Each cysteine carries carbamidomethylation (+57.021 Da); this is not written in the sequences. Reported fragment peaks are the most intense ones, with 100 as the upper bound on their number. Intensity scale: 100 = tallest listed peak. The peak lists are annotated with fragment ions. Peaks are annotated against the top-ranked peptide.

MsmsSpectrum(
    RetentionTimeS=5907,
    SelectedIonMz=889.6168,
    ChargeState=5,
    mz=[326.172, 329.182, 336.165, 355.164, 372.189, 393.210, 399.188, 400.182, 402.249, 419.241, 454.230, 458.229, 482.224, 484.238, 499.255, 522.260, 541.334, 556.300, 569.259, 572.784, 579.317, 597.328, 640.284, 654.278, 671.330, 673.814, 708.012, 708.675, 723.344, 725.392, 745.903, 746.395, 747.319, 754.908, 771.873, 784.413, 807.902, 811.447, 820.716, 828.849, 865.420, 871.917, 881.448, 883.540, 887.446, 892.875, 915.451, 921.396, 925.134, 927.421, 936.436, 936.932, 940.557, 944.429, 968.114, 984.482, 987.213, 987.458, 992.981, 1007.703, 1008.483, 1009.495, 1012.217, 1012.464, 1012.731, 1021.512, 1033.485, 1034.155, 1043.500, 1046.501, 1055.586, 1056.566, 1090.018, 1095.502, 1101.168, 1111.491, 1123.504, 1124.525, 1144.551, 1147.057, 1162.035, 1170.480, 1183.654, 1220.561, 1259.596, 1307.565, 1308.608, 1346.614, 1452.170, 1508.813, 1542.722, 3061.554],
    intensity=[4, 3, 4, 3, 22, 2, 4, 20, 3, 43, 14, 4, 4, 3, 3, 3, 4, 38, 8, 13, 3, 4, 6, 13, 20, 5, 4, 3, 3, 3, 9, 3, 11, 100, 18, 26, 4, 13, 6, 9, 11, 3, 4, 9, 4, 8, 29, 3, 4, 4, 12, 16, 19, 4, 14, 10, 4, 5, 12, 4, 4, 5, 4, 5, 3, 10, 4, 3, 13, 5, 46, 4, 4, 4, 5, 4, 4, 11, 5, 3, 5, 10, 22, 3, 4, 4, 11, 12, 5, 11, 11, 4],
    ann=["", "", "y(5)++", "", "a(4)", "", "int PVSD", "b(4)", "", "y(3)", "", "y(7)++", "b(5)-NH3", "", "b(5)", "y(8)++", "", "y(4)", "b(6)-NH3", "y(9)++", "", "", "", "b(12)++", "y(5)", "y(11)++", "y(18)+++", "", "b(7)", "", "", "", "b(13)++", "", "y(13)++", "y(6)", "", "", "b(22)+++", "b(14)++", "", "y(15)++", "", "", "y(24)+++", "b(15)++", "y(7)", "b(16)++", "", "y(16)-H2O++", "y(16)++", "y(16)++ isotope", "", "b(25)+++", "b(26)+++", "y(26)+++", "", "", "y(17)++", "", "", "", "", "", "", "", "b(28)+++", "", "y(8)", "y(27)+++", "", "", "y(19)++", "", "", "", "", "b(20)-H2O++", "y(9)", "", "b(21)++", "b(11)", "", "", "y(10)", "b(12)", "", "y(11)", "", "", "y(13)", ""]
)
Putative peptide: GDNIVSHSDNMHWYQGPTLLGHLEEAPVSDTQMLDHPFR
Reliability: almost certain
Modifications: none; Molecular formula: C194H287N55O62S2; Calculated monoisotopic mass: 4443.0437 Da; Error: +0.9 ppm; Share of listed intensity explained: 55%; Bonds covered: 25 of 38; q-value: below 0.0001; Protein's organism: Paracoccus denitrificans; Neutral mass: 4443.048 Da

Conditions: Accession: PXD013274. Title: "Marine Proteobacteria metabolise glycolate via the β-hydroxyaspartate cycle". This sample is of Paracoccus denitrificans PD1222 origin. Sample conditions: strain: PD1222; material: cells; time: mid-exponential phase; extract: SDS lysate, tryptic peptides (SP3). The enzyme used for digestion was trypsin. The instrument used was Q Exactive.